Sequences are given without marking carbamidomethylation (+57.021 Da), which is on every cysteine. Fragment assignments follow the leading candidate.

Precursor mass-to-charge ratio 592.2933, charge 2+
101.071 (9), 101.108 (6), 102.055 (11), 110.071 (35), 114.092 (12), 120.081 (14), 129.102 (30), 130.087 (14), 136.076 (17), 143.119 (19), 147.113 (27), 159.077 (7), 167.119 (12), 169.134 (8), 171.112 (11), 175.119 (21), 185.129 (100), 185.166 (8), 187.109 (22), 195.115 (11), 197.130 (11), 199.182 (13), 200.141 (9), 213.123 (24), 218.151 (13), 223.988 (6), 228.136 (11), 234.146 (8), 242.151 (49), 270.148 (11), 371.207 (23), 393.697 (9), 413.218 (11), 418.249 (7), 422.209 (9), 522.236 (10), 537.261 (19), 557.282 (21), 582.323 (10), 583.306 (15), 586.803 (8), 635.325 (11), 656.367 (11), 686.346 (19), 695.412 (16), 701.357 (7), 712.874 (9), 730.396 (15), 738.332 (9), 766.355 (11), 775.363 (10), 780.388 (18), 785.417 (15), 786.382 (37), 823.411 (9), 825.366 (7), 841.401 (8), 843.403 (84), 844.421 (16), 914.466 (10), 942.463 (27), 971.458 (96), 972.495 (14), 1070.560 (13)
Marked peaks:
mz,ion
147.11,y1 +K
234.15,y2 +S
371.21,y3 +H
557.28,y4 +W
971.46,y8
213.12,b2 +[Acetyl]-AV
270.15,b3 +G
129.10,y1-H2O
130.09,y1-NH3
195.12,b2-H2O
185.13,a2
242.15,a3
101.11,imm(K)
102.06,imm(E)
110.07,imm(H)
ID: [Acetyl]-AVGEEVWHSK
Probability correct: 99%
Mods: acetylation on the N-terminus
Formula: C53H78N14O17
Calculated mass: 1182.5669 Da
Precursor mass error: +4.3 ppm
Intensity explained: 40%
Source protein: Neural cell adhesion molecule 1 (NCAM1, P13591)
Residues: 549-558
Residues whose order the peaks leave open: A1-V2, E4-V6

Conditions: Sample origin: Homo sapiens. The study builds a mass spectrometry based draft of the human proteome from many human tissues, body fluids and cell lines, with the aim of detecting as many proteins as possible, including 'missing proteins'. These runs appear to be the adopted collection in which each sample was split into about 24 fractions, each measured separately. The digestion used trypsin. Tandem mass spectra were obtained by HCD.